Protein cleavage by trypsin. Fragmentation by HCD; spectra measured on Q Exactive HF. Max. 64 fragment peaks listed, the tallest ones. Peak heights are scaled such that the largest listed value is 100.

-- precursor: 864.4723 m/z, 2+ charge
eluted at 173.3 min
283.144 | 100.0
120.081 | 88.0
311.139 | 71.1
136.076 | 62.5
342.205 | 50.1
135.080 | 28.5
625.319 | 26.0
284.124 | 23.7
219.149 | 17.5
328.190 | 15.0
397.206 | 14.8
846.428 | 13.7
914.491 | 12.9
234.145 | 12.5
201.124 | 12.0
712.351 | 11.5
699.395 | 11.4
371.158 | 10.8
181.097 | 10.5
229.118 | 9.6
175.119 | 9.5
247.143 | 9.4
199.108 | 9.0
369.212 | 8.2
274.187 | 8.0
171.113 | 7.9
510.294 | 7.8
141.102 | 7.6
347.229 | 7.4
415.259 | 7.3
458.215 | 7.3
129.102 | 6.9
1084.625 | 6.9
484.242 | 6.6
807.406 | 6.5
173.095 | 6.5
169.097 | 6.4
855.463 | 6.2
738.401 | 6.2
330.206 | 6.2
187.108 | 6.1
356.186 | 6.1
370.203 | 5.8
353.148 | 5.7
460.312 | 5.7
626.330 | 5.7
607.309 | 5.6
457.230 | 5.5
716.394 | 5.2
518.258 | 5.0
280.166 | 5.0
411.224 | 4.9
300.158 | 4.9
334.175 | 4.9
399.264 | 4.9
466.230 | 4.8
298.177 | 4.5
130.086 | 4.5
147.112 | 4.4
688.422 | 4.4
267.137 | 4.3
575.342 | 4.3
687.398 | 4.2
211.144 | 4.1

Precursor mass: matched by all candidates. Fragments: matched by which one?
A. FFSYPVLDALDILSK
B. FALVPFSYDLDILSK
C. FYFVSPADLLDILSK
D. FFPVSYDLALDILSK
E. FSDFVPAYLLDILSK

C, i.e. FYFVSPADLLDILSK.

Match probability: 0.99
Peaks accounted for:
120.081 immonium F
129.102 y1-H2O
130.086 y1-NH3
136.076 immonium Y
141.102 internal PA-CO
147.112 y1
169.097 internal PA
187.108 internal VS
201.124 internal LS
219.149 internal FV-CO
229.118 internal DL
234.145 y2
247.143 internal FV
283.144 a2
284.124 internal PAD
311.139 b2
330.206 y3-NH3
334.175 internal FVS
347.229 y3
371.158 internal SPAD
397.206 internal PADL
457.230 internal DLLD
460.312 y4
510.294 internal PADLL
575.342 y5
625.319 internal PADLLD
688.422 y6
855.463 precursor-H2O^2+
1084.625 y10